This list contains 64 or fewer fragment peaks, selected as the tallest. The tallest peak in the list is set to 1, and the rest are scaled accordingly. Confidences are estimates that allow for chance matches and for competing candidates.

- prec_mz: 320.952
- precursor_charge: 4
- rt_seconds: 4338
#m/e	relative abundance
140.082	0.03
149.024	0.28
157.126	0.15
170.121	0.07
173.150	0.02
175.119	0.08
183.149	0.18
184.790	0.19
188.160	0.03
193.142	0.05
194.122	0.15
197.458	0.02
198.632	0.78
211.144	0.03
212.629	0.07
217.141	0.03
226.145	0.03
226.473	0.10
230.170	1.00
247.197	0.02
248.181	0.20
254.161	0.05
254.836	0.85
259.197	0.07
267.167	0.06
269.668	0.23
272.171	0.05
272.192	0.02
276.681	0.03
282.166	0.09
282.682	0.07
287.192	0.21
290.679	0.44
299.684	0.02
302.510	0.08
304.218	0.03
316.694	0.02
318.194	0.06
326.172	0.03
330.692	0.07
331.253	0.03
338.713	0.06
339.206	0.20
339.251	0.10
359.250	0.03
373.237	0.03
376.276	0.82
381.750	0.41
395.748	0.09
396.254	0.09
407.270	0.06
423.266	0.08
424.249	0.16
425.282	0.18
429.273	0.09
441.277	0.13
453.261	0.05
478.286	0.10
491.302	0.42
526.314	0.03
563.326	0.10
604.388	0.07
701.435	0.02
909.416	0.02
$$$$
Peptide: [TMT6plex]-GHRPLDK[TMT6plex], 99%
Chemical formula: C51[13C]8H99N15[15N]2O14
Monoisotopic mass: 1279.7766 Da
Share of listed intensity explained: 48%
From protein: Fibrinogen beta chain (FGB, P02675)
Location: 45-51
Taxon: Homo sapiens
Observed mass: 1279.779 Da
What each peak is:
- 194.122: b(3)^3+
- 212.629: b(2)^2+
- 226.473: b(4)^3+
- 230.170: cleaved tag
- 259.197: a(1)
- 282.166: b(3)-NH3^2+
- 287.192: b(1)
- 290.679: b(3)^2+
- 302.510: b(6)^3+
- 316.694: p-NH3^4+
- 326.172: int(PLD)
- 330.692: b(4)-NH3^2+
- 339.206: b(4)^2+
- 359.250: y(1)-NH3
- 376.276: y(1)
- 395.748: b(5)^2+
- 396.254: a(2)
- 424.249: b(2)
- 429.273: y(5)^2+
- 453.261: b(6)^2+
- 491.302: y(2)
- 563.326: b(3)-NH3
- 604.388: y(3)
- 701.435: y(4)

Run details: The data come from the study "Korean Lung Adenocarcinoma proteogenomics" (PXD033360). The specimen is from Homo sapiens. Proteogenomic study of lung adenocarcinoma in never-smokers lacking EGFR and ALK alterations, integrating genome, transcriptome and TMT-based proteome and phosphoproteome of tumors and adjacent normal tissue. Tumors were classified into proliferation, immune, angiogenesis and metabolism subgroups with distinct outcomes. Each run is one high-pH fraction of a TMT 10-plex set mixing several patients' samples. Sample details: material: lung tissue; clinical group: never-smoker lung adenocarcinoma without EGFR or ALK alteration; extract: tryptic peptides, high-pH reversed-phase fraction, global proteome; fraction: 12. The digestion used trypsin. Instrument used: Q Exactive. Fragmentation used: HCD.